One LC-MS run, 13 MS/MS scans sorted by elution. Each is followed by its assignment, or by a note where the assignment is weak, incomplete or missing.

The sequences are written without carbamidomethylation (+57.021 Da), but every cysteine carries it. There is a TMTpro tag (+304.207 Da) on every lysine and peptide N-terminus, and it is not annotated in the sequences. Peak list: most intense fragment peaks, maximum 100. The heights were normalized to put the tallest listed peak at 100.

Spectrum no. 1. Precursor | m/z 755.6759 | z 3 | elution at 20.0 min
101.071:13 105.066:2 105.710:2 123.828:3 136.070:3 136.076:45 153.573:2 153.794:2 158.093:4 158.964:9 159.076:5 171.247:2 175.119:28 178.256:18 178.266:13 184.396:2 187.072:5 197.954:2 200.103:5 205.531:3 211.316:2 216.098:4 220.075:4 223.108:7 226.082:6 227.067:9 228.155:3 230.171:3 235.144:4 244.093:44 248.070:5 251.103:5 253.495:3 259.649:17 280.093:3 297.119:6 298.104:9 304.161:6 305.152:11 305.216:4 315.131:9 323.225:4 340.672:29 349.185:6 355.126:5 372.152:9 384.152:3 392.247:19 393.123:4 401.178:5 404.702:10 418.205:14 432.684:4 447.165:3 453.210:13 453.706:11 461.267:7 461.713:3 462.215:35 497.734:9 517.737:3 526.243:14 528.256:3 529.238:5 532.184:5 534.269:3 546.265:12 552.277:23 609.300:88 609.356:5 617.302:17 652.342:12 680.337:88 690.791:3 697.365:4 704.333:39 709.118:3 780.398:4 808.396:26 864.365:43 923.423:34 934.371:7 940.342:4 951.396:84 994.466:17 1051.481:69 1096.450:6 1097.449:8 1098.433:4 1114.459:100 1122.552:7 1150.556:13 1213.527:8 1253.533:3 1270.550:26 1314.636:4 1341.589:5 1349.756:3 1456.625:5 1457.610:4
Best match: SCGAQDAGVYSCSAQNER at M+1
Probability correct: 99%
Formula: C83[13C]7H143N27[15N]2O35S2
Explained intensity: 75%
Fragment matches:
101.071 → immonium Q
136.076 → immonium Y
158.093 → y1-NH3
159.076 → internal SA
175.119 → y1
187.072 → internal DA
200.103 → internal AQ
216.098 → internal QD-CO
220.075 → internal SC-CO
223.108 → internal YS-CO
244.093 → internal QD
248.070 → internal SC
251.103 → internal YS
304.161 → y2
305.216 → intact tag
315.131 → internal AQD
372.152 → internal QNE
392.247 → b1
401.178 → y3-NH3
418.205 → y3
432.684 → y7 2+
447.165 → internal CSAQ
528.256 → y4-H2O
529.238 → y4-NH3
534.269 → b2-H2O
546.265 → y4
552.277 → b2
609.300 → b3
617.302 → y5
652.342 → a4
680.337 → b4
704.333 → y6
780.398 → a5
808.396 → b5
864.365 → y7
923.423 → b6
934.371 → y8-NH3
951.396 → y8
994.466 → b7
1051.481 → b8
1096.450 → y9-H2O
1097.449 → y9-H2O isotope
1114.459 → y9
1122.552 → a9
1150.556 → b9
1213.527 → y10
1253.533 → y11-NH3
1270.550 → y11
1341.589 → y12
1456.625 → y13

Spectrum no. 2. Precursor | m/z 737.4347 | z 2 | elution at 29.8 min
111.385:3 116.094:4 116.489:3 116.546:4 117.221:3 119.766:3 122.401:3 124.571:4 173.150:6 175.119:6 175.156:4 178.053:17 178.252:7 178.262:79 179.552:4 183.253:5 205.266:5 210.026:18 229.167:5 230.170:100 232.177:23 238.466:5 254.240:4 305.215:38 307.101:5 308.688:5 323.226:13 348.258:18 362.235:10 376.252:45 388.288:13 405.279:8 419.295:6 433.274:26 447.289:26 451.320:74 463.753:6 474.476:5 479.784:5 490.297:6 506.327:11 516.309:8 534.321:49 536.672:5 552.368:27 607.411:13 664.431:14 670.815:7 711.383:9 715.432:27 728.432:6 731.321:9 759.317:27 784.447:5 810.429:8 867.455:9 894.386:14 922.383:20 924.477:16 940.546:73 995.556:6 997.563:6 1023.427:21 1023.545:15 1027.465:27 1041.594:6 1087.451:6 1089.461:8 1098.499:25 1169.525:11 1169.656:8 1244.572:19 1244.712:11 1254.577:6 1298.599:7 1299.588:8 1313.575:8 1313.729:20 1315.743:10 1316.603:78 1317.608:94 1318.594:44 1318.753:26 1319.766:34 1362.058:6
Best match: GATP(ox)YGGVK
Probability correct: 75%
Fragment matches:
305.215 → intact tag
362.235 → b1
405.279 → a2
433.274 → b2
451.320 → y1
506.327 → a3
516.309 → b3-H2O
534.321 → b3
607.411 → y3
664.431 → y4
728.432 → prec-H2O 2+
810.429 → b5
867.455 → b6
924.477 → b7
940.546 → y6
995.556 → a8
1023.545 → b8
1041.594 → y7

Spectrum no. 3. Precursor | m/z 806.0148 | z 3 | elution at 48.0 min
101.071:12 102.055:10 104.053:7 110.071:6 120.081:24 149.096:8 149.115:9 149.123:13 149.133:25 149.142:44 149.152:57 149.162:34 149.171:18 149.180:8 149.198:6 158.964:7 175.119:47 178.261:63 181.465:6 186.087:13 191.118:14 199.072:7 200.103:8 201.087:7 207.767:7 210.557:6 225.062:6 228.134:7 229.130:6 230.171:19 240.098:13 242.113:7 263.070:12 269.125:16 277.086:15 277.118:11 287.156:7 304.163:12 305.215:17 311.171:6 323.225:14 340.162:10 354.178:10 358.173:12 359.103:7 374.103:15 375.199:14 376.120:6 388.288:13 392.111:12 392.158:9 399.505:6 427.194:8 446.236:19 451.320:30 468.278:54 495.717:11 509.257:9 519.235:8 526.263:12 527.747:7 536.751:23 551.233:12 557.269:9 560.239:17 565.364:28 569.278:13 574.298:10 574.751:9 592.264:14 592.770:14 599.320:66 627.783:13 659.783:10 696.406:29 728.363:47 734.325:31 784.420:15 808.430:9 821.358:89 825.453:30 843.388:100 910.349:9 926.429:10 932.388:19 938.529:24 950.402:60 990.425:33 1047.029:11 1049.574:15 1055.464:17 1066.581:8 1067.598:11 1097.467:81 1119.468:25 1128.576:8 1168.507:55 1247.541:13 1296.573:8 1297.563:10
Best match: YMEDM(ox)EQAFESCQAAER at M+1
Probability correct: 99%
Formula: C93[13C]7H152N24[15N]2O37S3
Explained intensity: 51%
Fragment matches:
101.071 → immonium Q
102.055 → immonium E
104.053 → immonium M
120.081 → immonium F
175.119 → y1
200.103 → internal QA
201.087 → internal AE
263.070 → internal DM(ox)
277.086 → internal M(ox)E
277.118 → internal FE
304.163 → y2
305.215 → intact tag
358.173 → y3-NH3
374.103 → internal EDM(ox)-H2O
375.199 → y3
376.120 → internal MED
392.111 → internal EDM(ox)
446.236 → y4
468.278 → b1
557.269 → y5-NH3
574.298 → y5
599.320 → b2
728.363 → b3
734.325 → y6
821.358 → y7
843.388 → b4
926.429 → b5-CH4SO
932.388 → y8-H2O
950.402 → y8
990.425 → b5
1055.464 → b6-CH4SO
1097.467 → y9
1119.468 → b6
1168.507 → y10
1296.573 → y11

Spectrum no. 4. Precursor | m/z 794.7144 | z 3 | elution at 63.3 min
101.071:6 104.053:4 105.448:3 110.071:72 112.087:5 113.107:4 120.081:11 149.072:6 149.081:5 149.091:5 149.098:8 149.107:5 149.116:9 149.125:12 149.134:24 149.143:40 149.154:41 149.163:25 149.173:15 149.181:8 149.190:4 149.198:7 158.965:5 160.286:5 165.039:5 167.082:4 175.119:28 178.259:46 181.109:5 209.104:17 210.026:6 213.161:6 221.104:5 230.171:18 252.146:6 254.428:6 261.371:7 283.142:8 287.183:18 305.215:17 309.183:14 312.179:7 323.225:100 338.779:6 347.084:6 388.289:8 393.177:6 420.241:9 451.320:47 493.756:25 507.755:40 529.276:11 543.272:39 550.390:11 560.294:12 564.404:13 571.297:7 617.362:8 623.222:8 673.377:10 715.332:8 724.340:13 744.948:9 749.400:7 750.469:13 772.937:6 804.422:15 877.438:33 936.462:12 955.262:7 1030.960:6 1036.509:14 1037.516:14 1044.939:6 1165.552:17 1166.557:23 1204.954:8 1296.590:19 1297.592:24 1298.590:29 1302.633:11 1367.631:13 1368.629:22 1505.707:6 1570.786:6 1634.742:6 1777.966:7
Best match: PSQMEHAMETMMLTFHR at M+1
Probability correct: 99%
Formula: C95[13C]7H162N26[15N]2O29S4
Explained intensity: 38%
Fragment matches:
101.071 → immonium Q
104.053 → immonium M
110.071 → immonium H
112.087 → immonium R-NH3
120.081 → immonium F
175.119 → y1
305.215 → intact tag
312.179 → y2
507.755 → b6 2+
543.272 → b7 2+
560.294 → y4
617.362 → b3
673.377 → y5
715.332 → b10-NH3 2+
804.422 → y6
877.438 → b5
1036.509 → y8
1037.516 → y8 isotope
1165.552 → y9
1166.557 → y9 isotope
1296.590 → y10
1297.592 → y10 isotope
1298.590 → y10 2nd isotope
1367.631 → y11
1368.629 → y11 isotope

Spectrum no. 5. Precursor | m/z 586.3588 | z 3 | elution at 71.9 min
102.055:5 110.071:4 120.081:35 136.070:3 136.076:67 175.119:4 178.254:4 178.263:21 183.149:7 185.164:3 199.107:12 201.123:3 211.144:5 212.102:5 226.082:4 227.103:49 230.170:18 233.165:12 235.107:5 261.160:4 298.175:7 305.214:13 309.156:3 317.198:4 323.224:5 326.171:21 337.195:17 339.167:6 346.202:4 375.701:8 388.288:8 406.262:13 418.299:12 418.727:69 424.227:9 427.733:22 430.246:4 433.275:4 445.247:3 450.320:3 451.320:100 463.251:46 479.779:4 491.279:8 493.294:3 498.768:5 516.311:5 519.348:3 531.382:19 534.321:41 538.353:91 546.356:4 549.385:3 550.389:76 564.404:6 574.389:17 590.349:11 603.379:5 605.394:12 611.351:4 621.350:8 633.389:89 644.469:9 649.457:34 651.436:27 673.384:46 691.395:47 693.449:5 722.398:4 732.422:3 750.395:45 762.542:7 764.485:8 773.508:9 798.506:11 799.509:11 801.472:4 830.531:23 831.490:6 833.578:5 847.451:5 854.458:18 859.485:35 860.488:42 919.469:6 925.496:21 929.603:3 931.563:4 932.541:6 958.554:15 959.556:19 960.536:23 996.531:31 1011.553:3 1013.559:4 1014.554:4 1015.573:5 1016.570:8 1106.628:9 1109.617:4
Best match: TQVPEVFLSK at M+1
Probability correct: 99%
Formula: C69[13C]14H136N14[15N]4O22
Explained intensity: 36%
Fragment matches:
102.055 → immonium E
120.081 → immonium F
305.214 → intact tag
326.171 → internal VPE
406.262 → b1
451.320 → y1
516.311 → b2-H2O
534.321 → b2
538.353 → y2
605.394 → a3
633.389 → b3
651.436 → y3
798.506 → y4
799.509 → y4 isotope
831.490 → a5
859.485 → b5
860.488 → b5 isotope
958.554 → b6
959.556 → b6 isotope

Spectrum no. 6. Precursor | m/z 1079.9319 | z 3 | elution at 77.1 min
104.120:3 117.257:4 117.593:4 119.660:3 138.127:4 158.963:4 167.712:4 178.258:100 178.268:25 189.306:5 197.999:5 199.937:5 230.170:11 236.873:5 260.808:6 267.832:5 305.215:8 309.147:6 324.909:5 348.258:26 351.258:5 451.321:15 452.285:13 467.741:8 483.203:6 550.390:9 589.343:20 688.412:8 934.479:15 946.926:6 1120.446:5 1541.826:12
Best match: FHVMDVQGSTEASAIKDYVVK at M+1
Probability correct: 85%
Could also be: FHVMDVQ(deam)GSTEASAIKDYVVK [5%]
Formula: C127[13C]21H237N29[15N]6O42S
Explained intensity: 28%
Fragment matches, assuming the first:
305.215 → intact tag
451.321 → y1
452.285 → b1
467.741 → b5 2+
483.203 → internal HVMD
550.390 → y2
589.343 → b2
688.412 → b3
934.479 → b5

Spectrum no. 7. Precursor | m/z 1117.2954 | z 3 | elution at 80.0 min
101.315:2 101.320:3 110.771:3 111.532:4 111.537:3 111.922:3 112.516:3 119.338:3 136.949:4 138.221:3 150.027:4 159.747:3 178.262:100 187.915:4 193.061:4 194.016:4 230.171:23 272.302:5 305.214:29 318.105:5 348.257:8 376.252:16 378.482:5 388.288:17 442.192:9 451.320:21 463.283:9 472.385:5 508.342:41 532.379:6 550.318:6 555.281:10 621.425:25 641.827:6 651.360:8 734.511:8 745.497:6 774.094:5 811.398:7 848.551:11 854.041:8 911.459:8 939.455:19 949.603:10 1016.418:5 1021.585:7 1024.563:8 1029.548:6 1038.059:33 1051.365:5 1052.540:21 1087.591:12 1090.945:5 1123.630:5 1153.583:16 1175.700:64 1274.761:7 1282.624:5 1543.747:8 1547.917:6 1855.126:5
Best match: ASSTCQLTFENVKVPETNILGK at M+1
Probability correct: 99%
Formula: C129[13C]21H249N31[15N]6O45S
Explained intensity: 61%
Fragment matches:
305.214 → intact tag
348.257 → a1
376.252 → b1
442.192 → internal PETN
451.320 → y1
463.283 → b2
508.342 → y2
532.379 → internal VK
550.318 → b3
555.281 → internal PETNI
621.425 → y3
651.360 → b4
734.511 → y4
811.398 → b5
848.551 → y5
854.041 → y10 2+
911.459 → a6
939.455 → b6
949.603 → y6
1029.548 → b13-NH3 2+
1038.059 → b13 2+
1052.540 → b7
1087.591 → b14 2+
1153.583 → b8
1175.700 → y8
1274.761 → y9
1282.624 → b9-H2O
1543.747 → b11

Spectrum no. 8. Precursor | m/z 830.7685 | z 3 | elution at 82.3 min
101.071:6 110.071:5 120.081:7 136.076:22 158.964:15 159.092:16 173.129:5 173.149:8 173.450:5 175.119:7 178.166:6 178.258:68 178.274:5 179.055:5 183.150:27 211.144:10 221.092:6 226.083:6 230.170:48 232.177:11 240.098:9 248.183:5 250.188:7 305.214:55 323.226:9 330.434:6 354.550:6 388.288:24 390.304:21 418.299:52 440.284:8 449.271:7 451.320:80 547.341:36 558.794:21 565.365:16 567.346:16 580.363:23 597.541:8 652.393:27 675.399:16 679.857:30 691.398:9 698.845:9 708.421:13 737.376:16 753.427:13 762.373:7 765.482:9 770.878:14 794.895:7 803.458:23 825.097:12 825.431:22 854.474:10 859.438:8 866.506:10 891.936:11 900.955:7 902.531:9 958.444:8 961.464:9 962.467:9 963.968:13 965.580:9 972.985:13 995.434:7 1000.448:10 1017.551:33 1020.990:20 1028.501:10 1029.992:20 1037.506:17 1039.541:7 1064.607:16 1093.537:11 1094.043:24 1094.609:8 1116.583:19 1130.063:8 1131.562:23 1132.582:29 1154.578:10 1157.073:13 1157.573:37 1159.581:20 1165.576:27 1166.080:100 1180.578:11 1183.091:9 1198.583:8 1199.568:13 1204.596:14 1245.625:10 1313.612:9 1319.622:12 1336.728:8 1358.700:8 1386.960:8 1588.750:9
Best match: LEQQVDDLEGSLEQEK + a sodium ion in place of a proton (+21.982 Da) (site open)
Probability correct: 90%
Fragment matches:
101.071 → immonium Q
305.214 → intact tag
390.304 → a1
418.299 → b1
451.320 → y1
547.341 → b2
558.794 → y7 2+
580.363 → y2
675.399 → b3
679.857 → y9 2+
691.398 → y3-NH3
708.421 → y3
737.376 → y10 2+
803.458 → b4
825.097 → prec-NH3 3+
825.431 → prec-NH3 3+ isotope
859.438 → y4
902.531 → b5
963.968 → y14-NH3 2+
1017.551 → b6
1116.583 → y7
1132.582 → b7
1245.625 → y8
1358.700 → y9
1588.750 → y11

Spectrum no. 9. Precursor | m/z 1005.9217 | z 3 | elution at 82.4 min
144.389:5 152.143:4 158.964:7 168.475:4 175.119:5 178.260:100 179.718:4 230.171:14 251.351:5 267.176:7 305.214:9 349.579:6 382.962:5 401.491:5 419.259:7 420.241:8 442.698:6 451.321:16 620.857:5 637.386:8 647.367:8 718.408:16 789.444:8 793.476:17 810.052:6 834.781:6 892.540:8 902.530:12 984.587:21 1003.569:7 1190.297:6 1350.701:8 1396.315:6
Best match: NEVAALTAAGKEVM(ox)IVGVGEK at M+1
Probability correct: 99%
Formula: C114[13C]21H231N27[15N]6O40S
Explained intensity: 32%
Fragment matches:
305.214 → intact tag
419.259 → b1
451.321 → y1
637.386 → y3
647.367 → b3
718.408 → b4
789.444 → b5
793.476 → y5
892.540 → y6
902.530 → b6
1003.569 → b7

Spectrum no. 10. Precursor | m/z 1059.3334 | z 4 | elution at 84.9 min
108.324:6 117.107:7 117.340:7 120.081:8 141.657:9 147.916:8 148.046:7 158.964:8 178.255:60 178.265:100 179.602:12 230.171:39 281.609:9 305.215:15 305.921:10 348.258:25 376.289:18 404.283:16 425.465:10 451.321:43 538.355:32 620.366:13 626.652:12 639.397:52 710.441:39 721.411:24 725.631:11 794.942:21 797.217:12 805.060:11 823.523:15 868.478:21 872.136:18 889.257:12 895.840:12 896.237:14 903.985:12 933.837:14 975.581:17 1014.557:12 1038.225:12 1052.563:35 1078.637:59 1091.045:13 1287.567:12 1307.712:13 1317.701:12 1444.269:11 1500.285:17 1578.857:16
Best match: VSEGPRPFAPVFFQSDDKVSLQDPSALATSK at M+1
Probability correct: 90%
Formula: C173[13C]21H305N41[15N]6O57
Explained intensity: 44%
Fragment matches:
120.081 → immonium F
305.215 → intact tag
376.289 → a1
404.283 → b1
451.321 → y1
538.355 → y2
620.366 → b3
639.397 → y3
710.441 → y4
721.411 → b11 2+
794.942 → b12 2+
823.523 → y5
868.478 → b13 2+
933.837 → b20 3+
1052.563 → b23 3+
1078.637 → y8
1091.045 → b17 2+

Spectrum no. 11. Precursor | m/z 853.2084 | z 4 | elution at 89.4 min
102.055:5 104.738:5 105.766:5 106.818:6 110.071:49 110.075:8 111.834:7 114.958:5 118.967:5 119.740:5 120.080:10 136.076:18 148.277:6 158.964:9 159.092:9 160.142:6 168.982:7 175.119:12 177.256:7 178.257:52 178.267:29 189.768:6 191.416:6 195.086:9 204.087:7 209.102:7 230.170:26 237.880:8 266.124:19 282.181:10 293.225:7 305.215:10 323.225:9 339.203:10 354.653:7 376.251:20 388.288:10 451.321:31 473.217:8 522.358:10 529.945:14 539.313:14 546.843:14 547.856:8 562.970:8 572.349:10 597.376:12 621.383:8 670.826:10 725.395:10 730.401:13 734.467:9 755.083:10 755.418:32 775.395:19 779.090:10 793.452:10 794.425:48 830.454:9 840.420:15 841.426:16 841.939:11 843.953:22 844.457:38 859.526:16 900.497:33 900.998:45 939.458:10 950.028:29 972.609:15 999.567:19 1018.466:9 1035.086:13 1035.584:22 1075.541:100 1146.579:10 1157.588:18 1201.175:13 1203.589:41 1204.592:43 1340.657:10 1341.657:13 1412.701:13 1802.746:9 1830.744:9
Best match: AYWDGEKEVLVVAHGAPALMTCINR at M+1
Probability correct: 99%
Formula: C140[13C]14H244N36[15N]4O42S2
Explained intensity: 55%
Fragment matches:
102.055 → immonium E
110.071 → immonium H
136.076 → immonium Y
159.092 → immonium W
175.119 → y1
266.124 → internal AHG
282.181 → internal PAL
305.215 → intact tag
376.251 → b1
539.313 → b2
670.826 → y12 2+
725.395 → b3
755.083 → b15 3+
755.418 → b15 3+ isotope
794.425 → b8 2+
840.420 → b4
841.426 → b4 isotope
843.953 → b9 2+
844.457 → b9 2+ isotope
900.497 → b10 2+
900.998 → b10 2+ isotope
950.028 → b11 2+
999.567 → b12 2+
1035.086 → b13 2+
1035.584 → b13 2+ isotope
1075.541 → y9
1146.579 → y10
1203.589 → y11
1204.592 → y11 isotope
1340.657 → y12
1341.657 → y12 isotope

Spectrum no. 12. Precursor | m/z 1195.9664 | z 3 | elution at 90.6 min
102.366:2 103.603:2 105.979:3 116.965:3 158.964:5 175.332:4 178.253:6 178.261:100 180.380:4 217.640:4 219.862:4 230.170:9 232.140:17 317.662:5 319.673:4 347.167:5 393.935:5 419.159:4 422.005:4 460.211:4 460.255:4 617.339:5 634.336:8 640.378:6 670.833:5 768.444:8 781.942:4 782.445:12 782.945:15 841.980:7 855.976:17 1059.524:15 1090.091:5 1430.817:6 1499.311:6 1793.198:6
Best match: VDDKVNFHFILFNNVDGHLYELDGR at M+1
Probability correct: 80%
Fragment matches:
232.140 → y2
347.167 → y3
460.255 → y4
634.336 → b3
640.378 → b6 2+
782.445 → b8 2+
782.945 → b8 2+ isotope
855.976 → b9 2+
1059.524 → y9

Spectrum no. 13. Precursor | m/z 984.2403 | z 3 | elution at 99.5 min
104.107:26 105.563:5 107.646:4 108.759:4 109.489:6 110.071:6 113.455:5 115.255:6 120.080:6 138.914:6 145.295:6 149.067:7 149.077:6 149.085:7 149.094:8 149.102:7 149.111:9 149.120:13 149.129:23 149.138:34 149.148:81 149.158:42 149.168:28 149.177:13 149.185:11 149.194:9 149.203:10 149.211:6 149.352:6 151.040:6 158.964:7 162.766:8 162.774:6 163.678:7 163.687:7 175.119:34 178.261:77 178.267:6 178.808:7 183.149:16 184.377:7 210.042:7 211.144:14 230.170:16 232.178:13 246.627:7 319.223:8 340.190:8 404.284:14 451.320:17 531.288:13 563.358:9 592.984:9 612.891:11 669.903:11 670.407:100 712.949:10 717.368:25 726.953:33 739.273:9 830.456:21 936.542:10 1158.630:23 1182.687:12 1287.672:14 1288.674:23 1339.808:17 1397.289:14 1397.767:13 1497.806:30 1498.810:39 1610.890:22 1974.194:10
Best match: VKTSTVDLPIESQLLWQLDR at M+1
Probability correct: 99%
Formula: C121[13C]14H223N29[15N]4O39
Explained intensity: 37%
Fragment matches:
175.119 → y1
340.190 → internal PIE
404.284 → b1
531.288 → y4
563.358 → b5 2+
612.891 → b6 2+
670.407 → b7 2+
717.368 → y5
726.953 → b8 2+
830.456 → y6
1158.630 → y9
1287.672 → y10
1288.674 → y10 isotope
1339.808 → b7
1497.806 → y12
1498.810 → y12 isotope
1610.890 → y13

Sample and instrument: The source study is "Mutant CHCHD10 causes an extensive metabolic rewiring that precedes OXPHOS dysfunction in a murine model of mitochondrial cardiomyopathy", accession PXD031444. The sample derives from Mus musculus. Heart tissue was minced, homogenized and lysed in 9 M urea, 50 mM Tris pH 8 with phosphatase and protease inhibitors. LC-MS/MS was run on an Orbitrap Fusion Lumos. Experimental condition: material: heart. Digestion: trypsin. Instrument used: Orbitrap Fusion Lumos. Fragmentation used: HCD.